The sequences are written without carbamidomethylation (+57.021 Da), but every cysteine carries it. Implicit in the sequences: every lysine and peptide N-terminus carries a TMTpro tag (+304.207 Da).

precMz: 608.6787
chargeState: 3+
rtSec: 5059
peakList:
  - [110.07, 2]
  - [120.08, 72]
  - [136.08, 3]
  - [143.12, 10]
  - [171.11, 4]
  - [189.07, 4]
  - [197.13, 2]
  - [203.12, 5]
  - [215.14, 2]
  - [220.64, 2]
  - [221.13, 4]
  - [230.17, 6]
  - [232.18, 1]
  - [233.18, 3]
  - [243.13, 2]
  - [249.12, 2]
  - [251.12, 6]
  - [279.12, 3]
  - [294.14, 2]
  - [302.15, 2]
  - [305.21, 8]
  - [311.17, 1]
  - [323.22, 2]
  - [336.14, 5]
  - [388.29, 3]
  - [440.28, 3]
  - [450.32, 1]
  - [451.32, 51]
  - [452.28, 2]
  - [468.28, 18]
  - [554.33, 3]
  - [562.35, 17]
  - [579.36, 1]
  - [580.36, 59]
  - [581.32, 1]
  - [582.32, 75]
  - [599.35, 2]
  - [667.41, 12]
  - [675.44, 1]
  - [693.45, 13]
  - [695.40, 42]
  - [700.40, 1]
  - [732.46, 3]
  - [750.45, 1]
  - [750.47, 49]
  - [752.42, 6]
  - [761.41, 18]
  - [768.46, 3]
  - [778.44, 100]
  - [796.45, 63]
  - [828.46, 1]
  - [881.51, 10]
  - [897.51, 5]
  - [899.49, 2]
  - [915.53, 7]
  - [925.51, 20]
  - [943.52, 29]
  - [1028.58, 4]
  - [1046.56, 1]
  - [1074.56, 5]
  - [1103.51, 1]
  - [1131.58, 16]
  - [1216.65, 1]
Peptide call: YNITFMGLEK, confident, 99%
Modifications: only the fixed ones | Chemical formula: C72[13C]14H136N14[15N]4O22S | Mass error: -0.3 ppm | Explained intensity: 91% | Neutral mass: 1823.014 Da | Order not fixed by the main ion series: none
Annotation:
120.08: imm F
136.08: imm Y
143.12: int GL-CO
171.11: int GL
189.07: int MG
197.13: int IT-H2O
215.14: int IT
221.13: int TF-CO
243.13: int LE
249.12: int TF
251.12: int FM-CO
279.12: int FM
302.15: int MGL
305.21: intact tag
336.14: int FMG
440.28: a(1)
451.32: y(1)
468.28: b(1)
554.33: a(2)
562.35: y(2)-H2O
580.36: y(2)
582.32: b(2)
667.41: a(3)
675.44: y(3)-H2O
693.45: y(3)
695.40: b(3)
732.46: y(4)-H2O
750.47: y(4)
768.46: a(4)
778.44: b(4)-H2O
796.45: b(4)
881.51: y(5)
915.53: a(5)
925.51: b(5)-H2O
943.52: b(5)
1028.58: y(6)
1046.56: a(6)
1074.56: b(6)
1131.58: b(7)

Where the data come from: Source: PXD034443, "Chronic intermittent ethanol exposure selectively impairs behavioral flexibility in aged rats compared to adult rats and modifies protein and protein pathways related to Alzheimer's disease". Species of origin: Rattus norvegicus. Sample details: material: hippocampus; time: young adult (8 weeks old at start); tmt mix: ethanol gavage and water gavage rats; fraction: 16. Peptides were generated by digestion with trypsin. These spectra were measured on Q Exactive HF.